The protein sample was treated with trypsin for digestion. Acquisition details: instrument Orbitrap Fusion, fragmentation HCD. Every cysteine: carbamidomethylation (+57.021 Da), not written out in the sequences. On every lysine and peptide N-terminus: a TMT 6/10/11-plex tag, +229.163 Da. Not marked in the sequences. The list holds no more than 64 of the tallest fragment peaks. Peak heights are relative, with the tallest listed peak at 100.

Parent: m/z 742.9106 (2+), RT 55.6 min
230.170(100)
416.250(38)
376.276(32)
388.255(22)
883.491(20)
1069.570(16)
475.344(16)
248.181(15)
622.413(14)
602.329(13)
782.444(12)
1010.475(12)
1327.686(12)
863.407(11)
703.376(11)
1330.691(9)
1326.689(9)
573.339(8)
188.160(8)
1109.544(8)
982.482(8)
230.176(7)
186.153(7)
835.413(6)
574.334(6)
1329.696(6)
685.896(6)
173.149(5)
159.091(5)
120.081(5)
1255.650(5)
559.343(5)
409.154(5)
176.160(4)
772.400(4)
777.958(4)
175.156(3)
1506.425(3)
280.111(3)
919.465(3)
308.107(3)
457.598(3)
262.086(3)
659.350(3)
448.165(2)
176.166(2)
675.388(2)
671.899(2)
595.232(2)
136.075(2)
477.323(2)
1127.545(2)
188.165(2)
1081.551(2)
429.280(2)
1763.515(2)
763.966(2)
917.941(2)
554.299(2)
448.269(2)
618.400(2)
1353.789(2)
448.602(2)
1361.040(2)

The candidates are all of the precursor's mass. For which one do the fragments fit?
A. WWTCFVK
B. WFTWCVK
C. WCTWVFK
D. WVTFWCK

Answer: A (WWTCFVK). Looking at matched b and y ions, we get 12 for A, 6 for B, 6 for C and 4 for D.

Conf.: 99%
Identified fragments:
- intact tag, 230.170
- b1, 416.250
- y1, 376.276
- a1, 388.255
- y5, 883.491
- y6, 1069.570
- y2, 475.344
- y3, 622.413
- b2, 602.329
- y4, 782.444
- b5, 1010.475
- b4, 863.407
- b3, 703.376
- b6, 1109.544
- a5, 982.482
- a4, 835.413
- a2, 574.334
- immonium W, 159.091
- immonium F, 120.081
- int TCF, 409.154
- int CF-CO, 280.111
- int CF, 308.107
- int TC, 262.086
- int WTC, 448.165
- a3, 675.388
- int WTCF, 595.232
- a6, 1081.551